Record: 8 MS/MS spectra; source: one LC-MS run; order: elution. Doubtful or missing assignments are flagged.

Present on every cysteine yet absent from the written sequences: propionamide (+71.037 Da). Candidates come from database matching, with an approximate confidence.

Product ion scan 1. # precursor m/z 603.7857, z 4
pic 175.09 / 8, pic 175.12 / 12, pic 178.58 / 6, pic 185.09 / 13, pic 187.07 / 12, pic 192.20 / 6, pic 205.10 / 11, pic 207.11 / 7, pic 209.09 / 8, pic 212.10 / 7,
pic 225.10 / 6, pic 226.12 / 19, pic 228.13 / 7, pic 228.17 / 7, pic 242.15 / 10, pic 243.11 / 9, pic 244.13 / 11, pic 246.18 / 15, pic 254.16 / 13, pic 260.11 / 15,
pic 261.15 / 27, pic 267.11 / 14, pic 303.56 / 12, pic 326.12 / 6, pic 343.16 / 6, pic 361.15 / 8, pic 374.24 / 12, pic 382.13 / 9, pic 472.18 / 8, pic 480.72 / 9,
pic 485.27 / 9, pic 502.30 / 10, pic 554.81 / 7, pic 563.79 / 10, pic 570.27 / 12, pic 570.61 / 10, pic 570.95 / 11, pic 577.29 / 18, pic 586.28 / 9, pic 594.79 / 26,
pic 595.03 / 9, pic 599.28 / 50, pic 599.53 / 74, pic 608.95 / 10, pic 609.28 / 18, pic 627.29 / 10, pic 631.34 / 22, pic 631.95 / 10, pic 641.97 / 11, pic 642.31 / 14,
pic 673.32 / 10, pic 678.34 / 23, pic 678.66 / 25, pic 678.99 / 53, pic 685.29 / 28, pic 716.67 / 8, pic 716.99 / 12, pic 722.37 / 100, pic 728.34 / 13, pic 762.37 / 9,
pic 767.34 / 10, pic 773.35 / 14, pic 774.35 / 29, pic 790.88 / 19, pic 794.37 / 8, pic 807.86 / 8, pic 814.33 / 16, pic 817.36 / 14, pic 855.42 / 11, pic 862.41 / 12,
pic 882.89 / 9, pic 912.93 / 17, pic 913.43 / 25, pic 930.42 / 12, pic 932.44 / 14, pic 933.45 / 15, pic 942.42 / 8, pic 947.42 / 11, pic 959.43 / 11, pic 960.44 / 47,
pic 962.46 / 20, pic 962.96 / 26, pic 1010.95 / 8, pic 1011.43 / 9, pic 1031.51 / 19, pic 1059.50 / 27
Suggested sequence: QTMQVDEHPRPQ(deam)TTMEQLNK [fairly high]
Peak labels: y2 261.15, y3 374.24, y4 502.30, y5 631.34, y6 762.37, y12²⁺ 722.37, y13²⁺ 790.88, y14²⁺ 855.42, y14³⁺ 570.61, y15²⁺ 912.93, y15³⁺ 608.95, y16²⁺ 962.46, y16³⁺ 641.97, y18³⁺ 728.34, b3 361.15, y2-NH3 244.13, y4-NH3 485.27, b2-H2O 212.10, b4-NH3 472.18, b5-H2O 570.27, b6-H2O 685.29, b7-H2O 814.33, b14-NH3²⁺ 817.36, b15-NH3²⁺ 882.89, b16-NH3²⁺ 947.42, b17-H2O²⁺ 1010.95, b17-NH3²⁺ 1011.43, p-H2O⁴⁺ 599.28, p-NH3⁴⁺ 599.53, int. QV 228.13, int. QL 242.15, int. PR 254.16, int. MQ 260.11, int. EH 267.11, int. DEH 382.13, y14³⁺ isotope 570.95, y16³⁺ isotope 642.31, y15²⁺ isotope 913.43, y16²⁺ isotope 962.96

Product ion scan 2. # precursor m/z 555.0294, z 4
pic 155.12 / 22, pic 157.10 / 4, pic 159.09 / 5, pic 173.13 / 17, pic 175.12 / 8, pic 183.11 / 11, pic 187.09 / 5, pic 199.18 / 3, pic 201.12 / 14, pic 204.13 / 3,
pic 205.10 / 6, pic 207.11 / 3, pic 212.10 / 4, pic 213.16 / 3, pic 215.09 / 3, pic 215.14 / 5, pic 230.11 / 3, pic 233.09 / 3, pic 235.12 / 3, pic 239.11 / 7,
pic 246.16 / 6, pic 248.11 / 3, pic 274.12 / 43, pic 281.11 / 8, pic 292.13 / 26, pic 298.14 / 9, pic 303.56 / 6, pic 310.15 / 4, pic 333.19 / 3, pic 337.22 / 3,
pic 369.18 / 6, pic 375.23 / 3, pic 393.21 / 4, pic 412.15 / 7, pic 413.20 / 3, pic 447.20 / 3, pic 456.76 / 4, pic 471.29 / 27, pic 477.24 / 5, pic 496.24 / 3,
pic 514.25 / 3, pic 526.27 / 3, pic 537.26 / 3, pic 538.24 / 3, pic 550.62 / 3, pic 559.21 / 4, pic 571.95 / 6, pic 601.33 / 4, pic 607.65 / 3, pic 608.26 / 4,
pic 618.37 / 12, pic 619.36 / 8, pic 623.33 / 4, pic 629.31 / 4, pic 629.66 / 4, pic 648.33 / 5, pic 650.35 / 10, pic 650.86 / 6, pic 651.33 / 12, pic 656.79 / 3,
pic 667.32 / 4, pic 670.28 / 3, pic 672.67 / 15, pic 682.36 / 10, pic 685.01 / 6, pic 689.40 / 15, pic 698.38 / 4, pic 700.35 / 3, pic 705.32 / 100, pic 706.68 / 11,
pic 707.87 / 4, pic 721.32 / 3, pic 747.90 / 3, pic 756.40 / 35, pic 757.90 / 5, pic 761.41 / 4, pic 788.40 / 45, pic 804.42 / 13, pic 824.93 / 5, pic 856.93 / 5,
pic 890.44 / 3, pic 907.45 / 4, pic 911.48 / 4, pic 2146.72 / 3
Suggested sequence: VTMATHPDGFRLEGPLATM(ox)R isolated at M+1 [high]
Peak labels: y1 175.12, y3²⁺ 212.10, y8 890.44, y12²⁺ 682.36, y14²⁺ 788.40, y15²⁺ 856.93, y16²⁺ 907.45, y18³⁺ 672.67, b2 201.12, b15³⁺ 537.26, y4-NH3²⁺ 239.11, y14-CH4SO²⁺ 756.40, y15-CH4SO²⁺ 824.93, b2-H2O 183.11, a2 173.13, int. ATH 310.15

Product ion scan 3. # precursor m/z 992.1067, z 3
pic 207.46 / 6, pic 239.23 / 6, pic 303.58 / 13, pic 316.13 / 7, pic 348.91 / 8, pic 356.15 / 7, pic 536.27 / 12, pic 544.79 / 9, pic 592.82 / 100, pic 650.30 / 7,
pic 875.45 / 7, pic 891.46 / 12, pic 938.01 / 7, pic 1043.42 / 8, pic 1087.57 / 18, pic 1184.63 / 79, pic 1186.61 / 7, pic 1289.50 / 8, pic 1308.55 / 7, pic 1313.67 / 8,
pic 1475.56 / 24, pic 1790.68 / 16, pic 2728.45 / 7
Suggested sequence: KPE(me)DWDEEMDGEWEPPVIQNPEYK [very low]; KPEDWDE(me)EMDGEWEPPVIQNPEYK [very low]; KPEDWDEE(me)MDGEWEPPVIQNPEYK [very low]
Too few site-determining ions to place the modification firmly.
Peak labels, assuming the first: y4 536.27, y7 891.46, y9 1087.57, y10 1184.63, y10²⁺ 592.82, y11 1313.67, b8 1043.42, b10 1289.50, b12 1475.56, b14 1790.68, int. EW 316.13, int. PE(me)D 356.15

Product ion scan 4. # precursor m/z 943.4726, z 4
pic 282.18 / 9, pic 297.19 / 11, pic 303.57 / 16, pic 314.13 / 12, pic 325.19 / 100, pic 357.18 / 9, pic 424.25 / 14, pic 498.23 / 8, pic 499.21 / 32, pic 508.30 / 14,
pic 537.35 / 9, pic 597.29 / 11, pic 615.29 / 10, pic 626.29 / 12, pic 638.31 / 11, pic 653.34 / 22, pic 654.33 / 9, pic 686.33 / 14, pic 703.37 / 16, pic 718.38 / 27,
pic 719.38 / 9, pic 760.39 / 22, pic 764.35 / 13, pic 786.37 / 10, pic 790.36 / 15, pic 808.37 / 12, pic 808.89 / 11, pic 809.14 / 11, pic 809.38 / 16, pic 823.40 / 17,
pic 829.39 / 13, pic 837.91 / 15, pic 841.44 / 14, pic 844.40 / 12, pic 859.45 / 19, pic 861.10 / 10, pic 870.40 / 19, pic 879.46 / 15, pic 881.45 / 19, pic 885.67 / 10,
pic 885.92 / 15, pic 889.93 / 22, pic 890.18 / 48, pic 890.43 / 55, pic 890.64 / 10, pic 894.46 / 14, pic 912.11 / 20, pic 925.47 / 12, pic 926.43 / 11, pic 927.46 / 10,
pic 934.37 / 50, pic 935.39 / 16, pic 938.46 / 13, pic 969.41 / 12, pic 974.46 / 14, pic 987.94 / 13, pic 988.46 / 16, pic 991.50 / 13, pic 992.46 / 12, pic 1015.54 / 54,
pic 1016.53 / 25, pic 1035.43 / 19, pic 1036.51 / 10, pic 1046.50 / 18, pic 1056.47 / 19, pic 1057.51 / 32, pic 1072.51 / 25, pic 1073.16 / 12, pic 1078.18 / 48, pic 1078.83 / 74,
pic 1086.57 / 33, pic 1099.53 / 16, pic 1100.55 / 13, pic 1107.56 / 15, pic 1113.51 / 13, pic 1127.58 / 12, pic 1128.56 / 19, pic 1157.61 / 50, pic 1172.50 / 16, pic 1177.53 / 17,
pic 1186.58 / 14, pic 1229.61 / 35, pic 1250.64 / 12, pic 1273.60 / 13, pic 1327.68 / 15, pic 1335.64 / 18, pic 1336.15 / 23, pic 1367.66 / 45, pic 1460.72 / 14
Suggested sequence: VIPNLPSEGQPALVEIHSMETLLQHTPEQEEM(ox)R isolated at M+2 [medium]
Peak labels: y8 1035.43, y9 1172.50, y16²⁺ 987.94, y17²⁺ 1056.47, y19²⁺ 1177.53, y23²⁺ 1367.66, y23³⁺ 912.11, y28³⁺ 1078.18, y31⁴⁺ 889.93, b4 424.25, b5 537.35, y14-NH3²⁺ 870.40, p-H2O⁴⁺ 938.46, y31⁴⁺ isotope 890.18, y31⁴⁺ 2nd isotope 890.43

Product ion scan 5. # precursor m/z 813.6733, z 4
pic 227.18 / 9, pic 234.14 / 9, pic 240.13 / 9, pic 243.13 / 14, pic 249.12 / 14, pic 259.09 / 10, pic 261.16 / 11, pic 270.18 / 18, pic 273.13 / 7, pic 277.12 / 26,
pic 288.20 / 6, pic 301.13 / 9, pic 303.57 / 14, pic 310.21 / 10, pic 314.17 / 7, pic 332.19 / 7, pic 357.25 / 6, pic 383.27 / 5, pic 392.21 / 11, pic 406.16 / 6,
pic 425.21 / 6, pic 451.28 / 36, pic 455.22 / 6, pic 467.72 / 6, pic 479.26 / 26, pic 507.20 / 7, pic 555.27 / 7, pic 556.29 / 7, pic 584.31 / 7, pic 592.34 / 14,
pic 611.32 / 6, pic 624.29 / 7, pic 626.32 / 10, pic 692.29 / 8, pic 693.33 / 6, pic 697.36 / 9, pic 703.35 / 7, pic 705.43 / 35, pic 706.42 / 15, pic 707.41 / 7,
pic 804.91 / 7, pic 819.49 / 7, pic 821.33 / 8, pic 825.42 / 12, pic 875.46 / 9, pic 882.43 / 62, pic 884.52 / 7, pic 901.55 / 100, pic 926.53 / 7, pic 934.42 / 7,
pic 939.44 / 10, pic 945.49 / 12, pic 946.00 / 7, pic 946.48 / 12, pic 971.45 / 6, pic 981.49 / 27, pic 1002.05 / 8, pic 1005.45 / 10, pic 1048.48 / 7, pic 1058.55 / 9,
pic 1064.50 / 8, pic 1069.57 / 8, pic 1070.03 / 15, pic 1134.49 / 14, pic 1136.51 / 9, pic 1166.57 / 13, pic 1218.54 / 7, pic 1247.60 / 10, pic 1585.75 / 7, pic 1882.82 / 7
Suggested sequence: FEETGQELAELLEEEKLSCVPVLIFANK isolated at M+2 [high]
Peak labels: y2 261.16, y3 332.19, y4 479.26, y4²⁺ 240.13, y5 592.34, y6 705.43, y8 901.55, y8²⁺ 451.28, y16²⁺ 945.49, y17²⁺ 1002.05, b2 277.12, b3 406.16, b4 507.20, b6 692.29, b7 821.33, b8 934.42, b9 1005.45, b10 1134.49, y8-NH3 884.52, a2 249.12, int. LL 227.18, int. EL 243.13, int. EE 259.09, int. PVL 310.21, int. ELA 314.17

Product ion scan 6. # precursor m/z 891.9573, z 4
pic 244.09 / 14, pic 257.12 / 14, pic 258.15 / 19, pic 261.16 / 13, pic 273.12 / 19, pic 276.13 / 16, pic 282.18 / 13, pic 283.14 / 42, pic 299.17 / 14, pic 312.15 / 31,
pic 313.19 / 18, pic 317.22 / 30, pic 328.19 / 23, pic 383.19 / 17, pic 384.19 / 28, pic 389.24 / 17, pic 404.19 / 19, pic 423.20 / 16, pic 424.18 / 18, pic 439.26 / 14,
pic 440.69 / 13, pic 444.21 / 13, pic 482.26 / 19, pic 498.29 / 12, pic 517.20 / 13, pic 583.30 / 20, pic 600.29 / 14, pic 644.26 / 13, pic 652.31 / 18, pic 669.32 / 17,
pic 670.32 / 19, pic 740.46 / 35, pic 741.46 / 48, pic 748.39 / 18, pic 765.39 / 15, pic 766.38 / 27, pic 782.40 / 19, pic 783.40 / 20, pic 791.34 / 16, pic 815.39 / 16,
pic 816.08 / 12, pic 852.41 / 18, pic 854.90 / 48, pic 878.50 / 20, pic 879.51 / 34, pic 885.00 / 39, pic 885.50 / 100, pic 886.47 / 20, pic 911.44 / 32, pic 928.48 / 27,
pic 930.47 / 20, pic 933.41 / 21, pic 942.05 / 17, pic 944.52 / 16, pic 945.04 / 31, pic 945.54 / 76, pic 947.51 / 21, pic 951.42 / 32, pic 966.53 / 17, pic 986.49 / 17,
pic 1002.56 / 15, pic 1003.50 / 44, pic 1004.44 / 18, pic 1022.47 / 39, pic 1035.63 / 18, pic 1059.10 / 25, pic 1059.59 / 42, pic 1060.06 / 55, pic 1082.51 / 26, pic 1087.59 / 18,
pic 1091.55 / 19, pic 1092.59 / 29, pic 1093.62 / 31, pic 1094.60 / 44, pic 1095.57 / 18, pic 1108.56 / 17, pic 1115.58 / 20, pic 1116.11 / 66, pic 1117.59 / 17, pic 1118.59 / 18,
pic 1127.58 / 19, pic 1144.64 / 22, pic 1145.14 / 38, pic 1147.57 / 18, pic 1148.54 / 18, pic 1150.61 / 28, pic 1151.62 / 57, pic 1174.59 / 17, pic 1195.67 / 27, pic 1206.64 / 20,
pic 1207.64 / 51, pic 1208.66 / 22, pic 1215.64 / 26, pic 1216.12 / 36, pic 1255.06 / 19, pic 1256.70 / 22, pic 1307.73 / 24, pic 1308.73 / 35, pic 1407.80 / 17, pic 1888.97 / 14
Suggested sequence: EEFQQFAAALQAGM(diox)EIGWLRPVIGPQYLLEK [very low]
Peak labels: y3 389.24, y8 947.51, y11 1256.70, y15²⁺ 885.00, y18²⁺ 1087.59, y19²⁺ 1116.11, y20²⁺ 1151.62, y21²⁺ 1215.64, b8 951.42, b9 1022.47, y2-H2O 258.15, y21-H2O²⁺ 1206.64, b5-H2O 644.26, b6-H2O 791.34, b8-H2O 933.41, b9-H2O 1004.44

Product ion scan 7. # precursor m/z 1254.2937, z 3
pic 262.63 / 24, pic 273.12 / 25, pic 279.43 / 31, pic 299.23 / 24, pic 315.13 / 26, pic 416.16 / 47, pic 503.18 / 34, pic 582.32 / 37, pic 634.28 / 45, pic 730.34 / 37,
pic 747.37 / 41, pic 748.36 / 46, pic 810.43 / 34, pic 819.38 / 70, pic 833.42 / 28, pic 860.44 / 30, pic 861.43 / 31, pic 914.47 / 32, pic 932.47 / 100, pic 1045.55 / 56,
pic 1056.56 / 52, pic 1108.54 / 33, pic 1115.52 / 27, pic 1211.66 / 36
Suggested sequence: FATAEEVALLCVYLASDESAYITGNPVIIDGGWSL isolated at M+2 [low]
Peak labels: y6 634.28, y7 747.37, y8 860.44, y10 1056.56, b7 748.36, b8 819.38, b9 932.47, b10 1045.55, b7-H2O 730.34, b9-H2O 914.47, int. TGN 273.12, int. DGGW 416.16

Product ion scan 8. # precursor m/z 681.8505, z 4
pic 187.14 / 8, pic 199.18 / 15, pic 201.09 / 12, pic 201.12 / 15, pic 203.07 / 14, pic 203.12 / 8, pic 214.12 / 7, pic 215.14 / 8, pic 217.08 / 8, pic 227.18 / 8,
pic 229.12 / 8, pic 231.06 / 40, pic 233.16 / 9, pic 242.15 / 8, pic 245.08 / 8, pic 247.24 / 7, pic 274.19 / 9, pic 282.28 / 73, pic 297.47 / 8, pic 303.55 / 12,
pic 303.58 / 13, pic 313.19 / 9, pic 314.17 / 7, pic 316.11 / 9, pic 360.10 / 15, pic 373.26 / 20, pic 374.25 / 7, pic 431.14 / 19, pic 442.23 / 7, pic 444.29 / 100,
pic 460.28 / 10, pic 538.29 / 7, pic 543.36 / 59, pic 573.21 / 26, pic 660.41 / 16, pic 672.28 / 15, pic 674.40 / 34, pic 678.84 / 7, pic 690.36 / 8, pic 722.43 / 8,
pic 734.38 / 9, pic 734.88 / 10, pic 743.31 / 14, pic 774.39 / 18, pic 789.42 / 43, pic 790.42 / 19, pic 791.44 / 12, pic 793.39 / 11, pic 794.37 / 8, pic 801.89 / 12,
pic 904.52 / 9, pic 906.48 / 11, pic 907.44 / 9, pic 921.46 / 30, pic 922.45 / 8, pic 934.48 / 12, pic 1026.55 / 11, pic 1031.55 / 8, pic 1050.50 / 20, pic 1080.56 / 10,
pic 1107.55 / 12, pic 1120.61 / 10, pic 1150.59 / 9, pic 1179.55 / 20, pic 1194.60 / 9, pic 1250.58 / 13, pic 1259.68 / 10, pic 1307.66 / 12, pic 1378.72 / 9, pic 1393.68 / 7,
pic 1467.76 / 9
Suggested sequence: DDEAAAVALSSLIHALDELDMVAVVR isolated at M+1 [high]
Peak labels: y2 274.19, y3 373.26, y4 444.29, y5 543.36, y6 674.40, y7 789.42, y9 1031.55, y11 1259.68, y13 1467.76, y13²⁺ 734.38, y17²⁺ 934.48, y19²⁺ 1026.55, b2 231.06, b3 360.10, b4 431.14, b6 573.21, b7 672.28, b8 743.31, b14 1393.68, a2 203.07, int. LI-CO 199.18, int. EA 201.09, int. LS 201.12, int. AAA 214.12, int. DE-CO 217.08, int. LI 227.18, int. LD 229.12, int. AAV 242.15, int. DE 245.08, int. AAAV 313.19, int. DEA 316.11, y13²⁺ isotope 734.88

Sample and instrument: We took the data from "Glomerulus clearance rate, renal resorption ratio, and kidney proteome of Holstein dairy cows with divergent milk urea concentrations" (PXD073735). Sample from Bos taurus. Conditions of this sample: strain: German Holstein; material: kidney cortex and medulla; medium: total mixed ration, 15% crude protein. The proteins were cleaved with trypsin. The experiment used Q Exactive HF as its mass spectrometer.